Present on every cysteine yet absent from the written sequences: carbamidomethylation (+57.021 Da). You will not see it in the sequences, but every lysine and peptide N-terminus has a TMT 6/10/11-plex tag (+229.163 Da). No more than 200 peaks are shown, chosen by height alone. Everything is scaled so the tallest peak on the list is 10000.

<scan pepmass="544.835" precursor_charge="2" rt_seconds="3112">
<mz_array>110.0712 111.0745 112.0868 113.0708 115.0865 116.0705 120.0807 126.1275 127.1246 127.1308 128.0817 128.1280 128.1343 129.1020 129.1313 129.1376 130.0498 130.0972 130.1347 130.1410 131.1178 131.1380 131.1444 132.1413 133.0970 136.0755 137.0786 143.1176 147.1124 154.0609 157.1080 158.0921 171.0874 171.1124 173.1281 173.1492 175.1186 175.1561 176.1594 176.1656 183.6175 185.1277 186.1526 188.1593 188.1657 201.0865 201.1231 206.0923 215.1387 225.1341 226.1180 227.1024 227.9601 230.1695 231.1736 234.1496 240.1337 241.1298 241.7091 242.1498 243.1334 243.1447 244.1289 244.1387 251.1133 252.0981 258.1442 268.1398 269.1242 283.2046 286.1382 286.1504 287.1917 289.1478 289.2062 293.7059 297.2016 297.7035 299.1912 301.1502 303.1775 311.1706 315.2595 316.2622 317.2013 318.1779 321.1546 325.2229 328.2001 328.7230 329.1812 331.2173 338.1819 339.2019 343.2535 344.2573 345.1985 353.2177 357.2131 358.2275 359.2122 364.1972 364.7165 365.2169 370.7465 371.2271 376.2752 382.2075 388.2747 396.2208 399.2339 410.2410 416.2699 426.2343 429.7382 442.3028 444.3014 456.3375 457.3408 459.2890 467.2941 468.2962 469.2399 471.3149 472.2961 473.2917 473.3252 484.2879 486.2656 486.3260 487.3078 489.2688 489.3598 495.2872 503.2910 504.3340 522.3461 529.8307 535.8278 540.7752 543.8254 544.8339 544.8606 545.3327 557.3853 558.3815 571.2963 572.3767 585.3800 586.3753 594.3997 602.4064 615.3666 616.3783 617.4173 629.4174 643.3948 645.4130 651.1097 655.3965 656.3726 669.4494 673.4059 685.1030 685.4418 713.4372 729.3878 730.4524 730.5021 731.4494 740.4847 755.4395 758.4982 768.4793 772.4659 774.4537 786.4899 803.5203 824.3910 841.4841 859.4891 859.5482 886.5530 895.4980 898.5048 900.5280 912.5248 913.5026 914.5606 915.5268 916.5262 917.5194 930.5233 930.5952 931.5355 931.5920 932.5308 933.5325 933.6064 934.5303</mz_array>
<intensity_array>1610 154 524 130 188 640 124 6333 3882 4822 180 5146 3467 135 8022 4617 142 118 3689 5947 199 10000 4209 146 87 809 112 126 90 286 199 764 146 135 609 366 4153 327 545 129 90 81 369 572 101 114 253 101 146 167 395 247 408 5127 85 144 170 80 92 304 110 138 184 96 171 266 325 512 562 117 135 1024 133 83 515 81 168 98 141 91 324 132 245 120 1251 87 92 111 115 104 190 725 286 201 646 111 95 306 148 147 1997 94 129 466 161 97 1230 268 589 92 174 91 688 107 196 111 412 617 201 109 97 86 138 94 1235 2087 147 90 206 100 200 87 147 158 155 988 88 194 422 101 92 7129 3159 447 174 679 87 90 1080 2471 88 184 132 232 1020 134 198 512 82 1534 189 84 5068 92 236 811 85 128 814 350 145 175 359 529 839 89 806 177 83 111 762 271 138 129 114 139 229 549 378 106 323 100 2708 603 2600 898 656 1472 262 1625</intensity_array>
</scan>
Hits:
1. SVGLSLQR (99%)
PTMs: only the fixed ones; Elemental formula: C44[13C]4H86N13[15N]O14; Explained intensity: 66%; Bonds covered: 7 of 7; Source protein: Ubiquitin carboxyl-terminal hydrolase 7 (Usp7, Q9VYQ8); Species: Drosophila melanogaster; Neutral mass: 1087.655 Da
Ion assignments: y1 +R at 175.1186, y2 +Q at 303.1775, y4 +SL at 503.2910, y5 +L at 616.3783, y7 +VG at 772.4659, b1 +S at 317.2013, b2 +V at 416.2699, b3 +G at 473.2917, b4 +L at 586.3753, b5 +S at 673.4059, b6 +L at 786.4899, y1-H2O at 157.1080, y1-NH3 at 158.0921, y2-NH3 at 286.1504, y3-NH3 at 399.2339, y4-NH3 at 486.2656, y4-H2O^2 at 243.1447, y6-NH3 at 656.3726, y6-H2O^2 at 328.2001, y7-NH3 at 755.4395, b5-H2O at 655.3965, b6-H2O at 768.4793, a1 at 289.2062, a2 at 388.2747, a4 at 558.3815, a5 at 645.4130, a6 at 758.4982, precursor-H2O^2 at 535.8278, precursor^2 at 544.8339, GLS-H2O internal at 240.1337, GLS internal at 258.1442, SLQ-H2O internal at 311.1706, SLQ internal at 329.1812, VGLS internal at 357.2131, GLSL internal at 371.2271, R-NH3 immonium at 112.0868, intact tag at 230.1695, reporter ion at 126.1275, reporter ion at 127.1246, reporter ion at 127.1308, reporter ion at 128.1280, reporter ion at 128.1343, reporter ion at 129.1313, reporter ion at 129.1376, reporter ion at 130.1347, reporter ion at 130.1410, reporter ion at 131.1380, reporter ion at 131.1444, reporter ion 13C at 132.1413, intact tag 13C at 231.1736, precursor^2 13C at 545.3327

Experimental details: Species sampled: Drosophila melanogaster. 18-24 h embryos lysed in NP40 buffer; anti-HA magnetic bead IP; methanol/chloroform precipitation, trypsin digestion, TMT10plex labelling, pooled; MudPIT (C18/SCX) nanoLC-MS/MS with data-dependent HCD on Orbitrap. Sample conditions: material: embryos; time: 18-24 h after egg laying; extract: anti-HA immunoprecipitation; mixed conditions: BRWD3-HA IP and Oregon-R control IP, 3 replicates each. Protein cleavage by trypsin. Precursors were fragmented using HCD; instrument: Orbitrap Fusion.